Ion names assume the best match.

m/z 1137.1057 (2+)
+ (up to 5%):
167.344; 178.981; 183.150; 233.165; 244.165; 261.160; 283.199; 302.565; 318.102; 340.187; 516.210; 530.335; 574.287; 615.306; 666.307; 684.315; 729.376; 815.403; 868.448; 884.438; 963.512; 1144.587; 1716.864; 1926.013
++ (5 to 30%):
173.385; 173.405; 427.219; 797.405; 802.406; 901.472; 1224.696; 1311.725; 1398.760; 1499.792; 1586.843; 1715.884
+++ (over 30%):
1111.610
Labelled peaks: 244.165 = y2 +PK, 802.406 = y8, 901.472 = y9 +V, 1111.610 = y11 +PI, 1224.696 = y12 +I, 1311.725 = y13 +S, 1398.760 = y14 +S, 1499.792 = y15 +T, 1586.843 = y16 +S, 1715.884 = y17 +E, 1926.013 = y19 +PI, 963.512 = y19++, 261.160 = b2 +FI, 884.438 = y9-NH3, 1144.587 = b11-H2O, 233.165 = a2, 340.187 = internal PIE, 427.219 = internal SPIE
Ranked matches:
1. FISPIESTSSIPIVGANSTQPK, near certain, 99%
Formula: C101H165N25O34
Calculated monoisotopic mass: 2272.1951 Da
Mass error: +0.8 ppm
Intensity explained: 75%
Backbone bonds with an ion: 12 of 21
Taxon: Ferrimicrobium acidiphilum
Measured neutral mass: 2272.197 Da
Peptide ends: one end was not made by the enzyme

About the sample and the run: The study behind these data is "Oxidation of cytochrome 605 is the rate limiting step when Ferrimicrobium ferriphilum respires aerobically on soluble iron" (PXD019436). The sample was obtained from Ferrimicrobium acidiphilum DSM 19497. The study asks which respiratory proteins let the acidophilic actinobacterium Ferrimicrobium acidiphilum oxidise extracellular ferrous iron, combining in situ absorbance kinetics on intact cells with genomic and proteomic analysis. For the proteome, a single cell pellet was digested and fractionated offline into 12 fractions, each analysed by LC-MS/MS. Conditions of this sample: run type: fraction series; strain: DSM 19497; material: cells; fraction: basic reverse phase fraction 02. The proteins had been digested by trypsin. Tandem mass spectra were obtained on Orbitrap Fusion by means of HCD fragmentation.